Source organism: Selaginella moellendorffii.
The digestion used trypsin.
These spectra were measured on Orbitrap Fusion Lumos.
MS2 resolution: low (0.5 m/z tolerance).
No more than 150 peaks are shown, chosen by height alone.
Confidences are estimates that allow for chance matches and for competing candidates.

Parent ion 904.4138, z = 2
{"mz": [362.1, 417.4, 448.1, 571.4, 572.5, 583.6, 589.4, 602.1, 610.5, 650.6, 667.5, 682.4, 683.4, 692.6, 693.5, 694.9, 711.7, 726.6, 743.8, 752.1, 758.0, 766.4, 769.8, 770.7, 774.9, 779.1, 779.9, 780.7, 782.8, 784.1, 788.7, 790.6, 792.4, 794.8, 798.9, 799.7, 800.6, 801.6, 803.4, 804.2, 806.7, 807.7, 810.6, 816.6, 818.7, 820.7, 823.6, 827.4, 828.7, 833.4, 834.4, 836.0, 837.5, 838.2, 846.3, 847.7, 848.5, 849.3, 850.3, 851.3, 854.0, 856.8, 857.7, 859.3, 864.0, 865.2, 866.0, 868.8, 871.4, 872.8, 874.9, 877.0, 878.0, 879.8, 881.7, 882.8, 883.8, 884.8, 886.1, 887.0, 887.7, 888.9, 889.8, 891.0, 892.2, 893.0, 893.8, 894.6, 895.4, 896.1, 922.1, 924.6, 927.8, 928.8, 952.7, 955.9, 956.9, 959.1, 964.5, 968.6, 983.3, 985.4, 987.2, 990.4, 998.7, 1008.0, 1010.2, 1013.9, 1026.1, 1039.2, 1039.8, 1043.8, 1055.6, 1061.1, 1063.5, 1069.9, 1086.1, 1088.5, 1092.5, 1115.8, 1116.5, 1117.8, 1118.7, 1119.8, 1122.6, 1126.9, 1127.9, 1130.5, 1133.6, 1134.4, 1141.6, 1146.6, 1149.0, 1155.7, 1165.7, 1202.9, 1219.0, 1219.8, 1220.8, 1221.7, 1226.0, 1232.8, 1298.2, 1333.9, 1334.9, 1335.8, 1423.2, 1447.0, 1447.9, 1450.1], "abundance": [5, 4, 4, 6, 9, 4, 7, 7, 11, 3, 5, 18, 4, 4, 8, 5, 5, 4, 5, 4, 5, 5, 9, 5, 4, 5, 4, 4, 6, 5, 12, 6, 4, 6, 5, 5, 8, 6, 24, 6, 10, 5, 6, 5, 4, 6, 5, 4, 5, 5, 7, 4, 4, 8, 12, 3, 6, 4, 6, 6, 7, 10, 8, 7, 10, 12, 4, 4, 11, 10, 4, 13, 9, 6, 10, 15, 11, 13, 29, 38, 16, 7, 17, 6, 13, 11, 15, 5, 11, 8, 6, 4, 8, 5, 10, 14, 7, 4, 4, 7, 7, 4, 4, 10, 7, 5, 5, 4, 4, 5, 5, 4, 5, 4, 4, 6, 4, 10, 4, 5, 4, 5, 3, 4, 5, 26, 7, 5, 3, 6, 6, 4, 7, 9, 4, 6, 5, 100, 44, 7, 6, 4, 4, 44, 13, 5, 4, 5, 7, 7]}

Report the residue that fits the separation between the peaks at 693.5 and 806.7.
The residue mass of leucine or isoleucine (L/I) is 113.1, which matches the gap of 113.2.

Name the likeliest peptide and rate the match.
TMEINPDNSIM(+15.99)EELR (99%)

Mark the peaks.
417.4: y3; 693.5: y5; 806.7: y6; 893.8: y7; 1122.6: y9; 1219.8: y10; 610.5: y10 2+; 1333.9: y11; 1447.0: y12; 589.4: b5; 1115.8: b10; 571.4: b5-H2O; 572.5: b5-NH3; 788.7: y6-H2O or y13 2+; 807.7: y6 M+1; 894.6: y7 M+1; 1220.8: y10 M+1; 1334.9: y11 M+1

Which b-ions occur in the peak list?
b5 and b10.

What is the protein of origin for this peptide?
Histidine kinase/HSP90-like ATPase domain-containing protein (SELMODRAFT_271009, D8RPR8), residues 609 to 623; the same sequence is also encoded elsewhere (other genes: 2).

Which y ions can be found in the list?
y3, y5, y6, y7, y9, y10, y11 and y12.

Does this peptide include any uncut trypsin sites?
Missed cleavages: none.